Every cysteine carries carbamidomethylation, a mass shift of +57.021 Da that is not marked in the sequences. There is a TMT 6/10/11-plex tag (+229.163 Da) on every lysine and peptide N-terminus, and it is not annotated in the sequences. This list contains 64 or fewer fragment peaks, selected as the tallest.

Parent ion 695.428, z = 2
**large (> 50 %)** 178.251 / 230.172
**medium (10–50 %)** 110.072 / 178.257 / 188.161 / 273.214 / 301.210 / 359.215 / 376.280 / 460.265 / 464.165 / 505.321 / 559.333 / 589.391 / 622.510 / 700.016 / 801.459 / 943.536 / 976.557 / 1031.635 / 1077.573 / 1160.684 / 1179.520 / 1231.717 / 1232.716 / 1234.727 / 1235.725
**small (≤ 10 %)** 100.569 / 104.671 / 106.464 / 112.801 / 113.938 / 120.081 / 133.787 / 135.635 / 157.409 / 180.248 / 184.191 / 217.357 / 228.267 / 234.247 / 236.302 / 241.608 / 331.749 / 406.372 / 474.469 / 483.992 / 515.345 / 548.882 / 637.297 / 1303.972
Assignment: ETVLEAAAK (secure)
Elemental formula: C56[13C]8H110N12[15N]2O19
Backbone bonds with an ion: 6 of 8
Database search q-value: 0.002
Taxon: Desulfitobacterium hafniense
Peaks accounted for: y1 (376.28) | y4 (589.39) | y8 (1031.64) | b1 (359.22) | b2 (460.27) | b3 (559.33) | b5 (801.46) | b7 (943.54) | intact tag (230.17)

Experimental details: Sample species: Desulfitobacterium hafniense DCB-2. Recorded for this sample: strain: DCB-2; material: cells; extract: OFF-Gel peptide fraction; fraction: 03. Protease for the digest: trypsin. The spectra come from Orbitrap Fusion Lumos, and fragmentation was by HCD.